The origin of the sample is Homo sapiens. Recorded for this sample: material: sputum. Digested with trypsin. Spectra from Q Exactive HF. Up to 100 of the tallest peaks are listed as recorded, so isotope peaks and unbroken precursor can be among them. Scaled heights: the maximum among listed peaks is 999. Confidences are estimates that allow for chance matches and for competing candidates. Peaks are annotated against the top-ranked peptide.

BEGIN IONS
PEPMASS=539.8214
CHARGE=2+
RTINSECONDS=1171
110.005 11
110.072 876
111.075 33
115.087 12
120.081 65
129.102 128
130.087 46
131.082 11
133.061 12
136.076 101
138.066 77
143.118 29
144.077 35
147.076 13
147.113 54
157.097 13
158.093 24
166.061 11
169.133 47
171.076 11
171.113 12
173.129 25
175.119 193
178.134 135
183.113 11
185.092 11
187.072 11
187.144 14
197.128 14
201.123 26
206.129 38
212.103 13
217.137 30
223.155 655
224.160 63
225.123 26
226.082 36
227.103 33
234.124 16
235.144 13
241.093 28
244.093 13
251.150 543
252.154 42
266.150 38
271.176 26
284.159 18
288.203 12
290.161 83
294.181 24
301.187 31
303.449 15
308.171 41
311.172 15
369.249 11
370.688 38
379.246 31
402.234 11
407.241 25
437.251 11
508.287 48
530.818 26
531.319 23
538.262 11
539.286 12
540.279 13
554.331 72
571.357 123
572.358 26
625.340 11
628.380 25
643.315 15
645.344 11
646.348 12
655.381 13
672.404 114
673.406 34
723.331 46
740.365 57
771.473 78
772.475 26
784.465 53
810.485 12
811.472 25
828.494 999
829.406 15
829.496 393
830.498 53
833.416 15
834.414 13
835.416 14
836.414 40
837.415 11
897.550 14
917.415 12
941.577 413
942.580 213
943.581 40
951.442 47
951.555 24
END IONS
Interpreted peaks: y8 (828.49), imm(H) (110.07), a2 (223.16), b2 (251.15), y9 (941.58), y8 isotope (829.50), y9 isotope (942.58), y1 (175.12), internal GV-CO (129.10), y5 (571.36), y6 (672.40), b3-H2O (290.16), y7 (771.47), y5-NH3 (554.33), a2 isotope (224.16), y8 2nd isotope (830.50), b5 (508.29), b2 isotope (252.15), b3 (308.17), y9 2nd isotope (943.58), internal PSV-H2O (266.15), y6 isotope (673.41), imm(H) isotope (111.08), a4 (379.25), internal LG-CO (143.12), internal VT (201.12), y2-NH3 (271.18), y7 isotope (772.48), p-H2O++ (530.82), y5 isotope (572.36), y8-NH3 (811.47), internal VT-CO (173.13), b4 (407.24), y1-NH3 (158.09), p-H2O++ isotope (531.32), internal PSV (284.16), y6-NH3 (655.38), internal GV (157.10), y8-H2O (810.49), internal LG (171.11), y2 (288.20), internal VT-H2O (183.11), internal PS (185.09)
Hits: {"HLGVTPSVIR": "99%"}
Modified residues: none | Calculated mass: 1077.6295 Da | Error: -1.1 ppm | Source protein: Tripeptidyl-peptidase 1 (TPP1, O14773) | Location: 197-206 | Species: Homo sapiens | Observed mass: 1077.628 Da | Cleavage: one end was not made by the enzyme | Residues whose order the peaks leave open: P6-V8